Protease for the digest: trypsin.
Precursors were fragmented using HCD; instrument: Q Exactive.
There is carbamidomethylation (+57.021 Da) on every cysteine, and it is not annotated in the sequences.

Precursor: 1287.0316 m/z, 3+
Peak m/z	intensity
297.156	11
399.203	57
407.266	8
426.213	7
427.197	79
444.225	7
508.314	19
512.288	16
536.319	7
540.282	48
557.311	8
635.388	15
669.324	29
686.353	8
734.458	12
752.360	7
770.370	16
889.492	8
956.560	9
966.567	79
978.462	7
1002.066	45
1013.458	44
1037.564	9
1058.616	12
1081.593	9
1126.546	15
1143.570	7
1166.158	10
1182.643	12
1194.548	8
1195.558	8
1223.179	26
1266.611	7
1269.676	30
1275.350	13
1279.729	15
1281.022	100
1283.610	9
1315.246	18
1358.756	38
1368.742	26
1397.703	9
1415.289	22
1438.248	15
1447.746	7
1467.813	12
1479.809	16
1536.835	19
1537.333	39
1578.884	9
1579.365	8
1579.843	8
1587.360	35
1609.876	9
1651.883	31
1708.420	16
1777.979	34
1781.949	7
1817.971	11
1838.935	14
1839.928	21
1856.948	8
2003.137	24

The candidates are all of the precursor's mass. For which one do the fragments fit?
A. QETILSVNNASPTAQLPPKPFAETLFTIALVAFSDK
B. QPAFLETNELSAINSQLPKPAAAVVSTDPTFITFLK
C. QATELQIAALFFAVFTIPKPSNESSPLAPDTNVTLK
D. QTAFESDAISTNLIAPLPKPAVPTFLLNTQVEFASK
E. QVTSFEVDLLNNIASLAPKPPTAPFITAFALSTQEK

B.

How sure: 90%
Peak annotations: 407.266: y3 +FLK, 508.314: y4 +T, 966.567: y8, 1081.593: y9 +D, 1182.643: y10 +T, 1269.676: y11 +S, 1368.742: y12 +V, 1467.813: y13 +V, 1609.876: y15 +AA, 1777.979: y17 +PA, 889.492: y17(2+), 2003.137: y19 +PK, 1002.066: y19(2+), 1058.616: y20(2+) +L, 1166.158: y22(2+) +SQ, 1223.179: y23(2+) +N, 1279.729: y24(2+) +I, 1315.246: y25(2+) +A, 1358.756: y26(2+) +S, 1415.289: y27(2+) +L, 1479.809: y28(2+) +E, 1536.835: y29(2+) +N, 1587.360: y30(2+) +T, 1651.883: y31(2+) +E, 1708.420: y32(2+) +L, 1781.949: y33(2+) +F, 297.156: b3 +QPA, 444.225: b4 +F, 557.311: b5 +L, 686.353: b6 +E, 1143.570: b10, 1856.948: b17, 426.213: b4-18, 427.197: b4-17, 540.282: b5-17, 669.324: b6-17, 770.370: b7-17, 1013.458: b9-17, 1126.546: b10-17, 1397.703: b13-17, 1838.935: b17-18, 1839.928: b17-17, 1438.248: b28-18(2+), 1281.022: precursor-18(3+), 536.319: internal PKPAAA, 1537.333: y29(2+) iso1